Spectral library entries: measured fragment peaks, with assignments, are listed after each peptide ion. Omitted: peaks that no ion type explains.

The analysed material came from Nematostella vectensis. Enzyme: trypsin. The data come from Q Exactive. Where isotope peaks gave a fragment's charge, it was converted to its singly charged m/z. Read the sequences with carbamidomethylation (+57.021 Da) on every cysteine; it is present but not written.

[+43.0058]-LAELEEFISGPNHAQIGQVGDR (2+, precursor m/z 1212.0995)
175.119 ... 15 = y1; 228.134 ... 7 = b2; 314.171 ... 3 = internal-AEL; 347.167 ... 6 = y3; 357.177 ... 16 = b3;
372.179 ... 2 = internal-ELE; 446.238 ... 2 = y4; 470.261 ... 10 = b4; 599.305 ... 14 = b5; 631.316 ... 13 = y6;
728.344 ... 12 = b6; 744.403 ... 6 = y7; 872.449 ... 5 = y8; 875.415 ... 5 = b7; 943.489 ... 11 = y9;
1034.014 ... 5 = y19++; 1080.560 ... 5 = y10; 1134.066 ... 2 = y21++; 1291.652 ... 8 = y12; 1348.676 ... 16 = y13;
1435.707 ... 31 = y14; 1548.800 ... 6 = y15; 1695.852 ... 10 = y16; 1824.904 ... 5 = y17; 2423.202 ... 100 = p
Conf.: 0.90